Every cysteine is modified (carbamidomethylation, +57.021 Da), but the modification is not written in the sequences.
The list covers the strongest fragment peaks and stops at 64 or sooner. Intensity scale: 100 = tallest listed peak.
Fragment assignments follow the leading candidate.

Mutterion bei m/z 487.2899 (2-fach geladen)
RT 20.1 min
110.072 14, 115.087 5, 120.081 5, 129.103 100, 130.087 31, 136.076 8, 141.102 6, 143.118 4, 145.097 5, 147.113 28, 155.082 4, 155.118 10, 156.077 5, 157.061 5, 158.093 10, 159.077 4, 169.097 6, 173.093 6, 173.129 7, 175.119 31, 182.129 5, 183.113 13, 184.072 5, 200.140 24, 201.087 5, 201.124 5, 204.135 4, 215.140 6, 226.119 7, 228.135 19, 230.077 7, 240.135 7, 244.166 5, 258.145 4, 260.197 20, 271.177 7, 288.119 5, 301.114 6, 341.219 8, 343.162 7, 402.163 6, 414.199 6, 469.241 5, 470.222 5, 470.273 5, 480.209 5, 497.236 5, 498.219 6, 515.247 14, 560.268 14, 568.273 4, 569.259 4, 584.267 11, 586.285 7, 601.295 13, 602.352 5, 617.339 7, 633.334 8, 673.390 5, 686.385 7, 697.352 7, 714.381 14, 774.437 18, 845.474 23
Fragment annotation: 147.113 -> y1 +K; 260.197 -> y2 +I; 244.166 -> y4++ +NL; 602.352 -> y5 +D; 673.390 -> y6 +A; 774.437 -> y7 +T; 845.474 -> y8 +A; 200.140 -> b2 +KA; 601.295 -> b6; 714.381 -> b7 +L; 129.103 -> y1-H2O; 130.087 -> y1-NH3; 182.129 -> b2-H2O; 183.113 -> b2-NH3; 469.241 -> b5-H2O; 470.222 -> b5-NH3; 584.267 -> b6-NH3; 697.352 -> b7-NH3; 686.385 -> a7; 288.119 -> internal-TAD; 301.114 -> internal-ADN; 341.219 -> internal-NLI; 343.162 -> internal-DNL; 402.163 -> internal-TADN; 414.199 -> internal-ADNL
Sequence: KATADNLIK
Confidence: high, 99%
Error: +5.0 ppm
Bonds covered: 8 of 8
From protein: Enoyl-CoA delta isomerase 1, mitochondrial (Eci1, P42125)
Residues the ladder does not order: none

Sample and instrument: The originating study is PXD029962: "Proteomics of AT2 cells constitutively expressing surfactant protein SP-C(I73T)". Sample from Mus musculus. Proteomic comparison of isolated lung alveolar type 2 cells from postnatal day 21 mice. Mice carry the surfactant protein C I73T knock-in mutation, with or without AT2-specific Emc3 deletion, and are compared with controls. The aim is to see how Emc3 loss changes the proteome altered by the mutation. The enzyme used for digestion was trypsin. Instrument: Q Exactive HF; fragmentation: HCD.